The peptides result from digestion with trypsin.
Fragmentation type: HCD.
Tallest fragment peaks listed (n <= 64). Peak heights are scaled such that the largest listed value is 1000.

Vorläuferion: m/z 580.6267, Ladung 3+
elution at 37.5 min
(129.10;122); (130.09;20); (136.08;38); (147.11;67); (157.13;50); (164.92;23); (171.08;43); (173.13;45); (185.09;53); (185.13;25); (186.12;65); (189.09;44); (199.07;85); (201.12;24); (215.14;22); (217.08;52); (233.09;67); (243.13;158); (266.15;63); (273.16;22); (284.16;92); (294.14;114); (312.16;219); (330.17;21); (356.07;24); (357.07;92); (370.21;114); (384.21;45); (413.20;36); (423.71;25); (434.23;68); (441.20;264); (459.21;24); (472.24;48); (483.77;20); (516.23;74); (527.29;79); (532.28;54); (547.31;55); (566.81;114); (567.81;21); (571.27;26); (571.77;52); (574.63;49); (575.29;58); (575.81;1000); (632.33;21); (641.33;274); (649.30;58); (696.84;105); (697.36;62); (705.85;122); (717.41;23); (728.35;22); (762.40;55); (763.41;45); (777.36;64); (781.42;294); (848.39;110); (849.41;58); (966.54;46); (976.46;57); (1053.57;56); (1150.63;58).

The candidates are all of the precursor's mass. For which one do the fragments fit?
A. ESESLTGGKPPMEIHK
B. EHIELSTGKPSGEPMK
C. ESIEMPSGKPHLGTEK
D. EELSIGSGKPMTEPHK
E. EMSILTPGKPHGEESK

Answer: C
b and y ions matched to peaks: 3 for A, 1 for B, 16 for C, 3 for D and 1 for E.

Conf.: 99%
Ions assigned: y1-H2O+ at 129.10; y1-NH3+ at 130.09; y1+ at 147.11; internal SI-CO at 173.13; internal PS at 185.09; internal GK at 186.12; a2+ at 189.09; b2-H2O+ at 199.07; internal SI at 201.12; internal IE-CO at 215.14; b2+ at 217.08; internal IE at 243.13; internal SGK at 273.16; b3-H2O+ at 312.16; b3+ at 330.17; internal PSGK at 370.21; y4+ at 434.23; b4-H2O+ at 441.20; b4+ at 459.21; y9++ at 483.77; y10++ at 527.29; y5+ at 547.31; y11-H2O++ at 566.81; precursor-H2O+++ at 574.63; y11++ at 575.81; y12-H2O++ at 632.33; y12++ at 641.33; y13-H2O++ at 696.84; y13++ at 705.85; y14++ at 762.40; y7-H2O+ at 763.41; y7+ at 781.42; y9+ at 966.54; y10+ at 1053.57; y11+ at 1150.63